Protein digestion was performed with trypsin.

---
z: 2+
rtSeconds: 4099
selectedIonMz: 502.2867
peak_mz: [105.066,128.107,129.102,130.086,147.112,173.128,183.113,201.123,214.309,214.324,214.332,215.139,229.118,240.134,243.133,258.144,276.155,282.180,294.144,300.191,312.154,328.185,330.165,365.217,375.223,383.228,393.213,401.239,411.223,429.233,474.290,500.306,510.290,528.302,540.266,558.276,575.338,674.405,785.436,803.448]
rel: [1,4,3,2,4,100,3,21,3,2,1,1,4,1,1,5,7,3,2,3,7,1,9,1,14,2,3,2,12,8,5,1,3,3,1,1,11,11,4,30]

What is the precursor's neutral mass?
Mass (neutral) 1002.559 Da, computed as (m/z − 1.00728) × 2.

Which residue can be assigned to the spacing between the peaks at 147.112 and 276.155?
The residue matching the gap of 129.043 is glutamate (E), residue mass 129.043.

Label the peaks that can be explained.
  147.112 y1
  276.155 y2
  375.223 y3
  474.290 y4
  575.338 y5
  674.405 y6
  803.448 y7
  201.123 b2
  330.165 b3
  429.233 b4
  129.102 y1-18
  130.086 y1-17
  258.144 y2-18
  785.436 y7-18
  183.113 b2-18
  312.154 b3-18
  411.223 b4-18
  173.128 a2
  401.239 a4
  229.118 internal VE
  282.180 internal VTV-18
  300.191 internal VTV
  328.185 internal VEV

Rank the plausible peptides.
TVEVTVVEK
Chance of being right: 99%

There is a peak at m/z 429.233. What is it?
The peak at m/z 429.233 comes from b4, that is, the first 4 residues (TVEV), charge 1+.

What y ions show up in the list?
y1, y2, y3, y4, y5, y6 and y7.

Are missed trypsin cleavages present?
Missed sites: 0.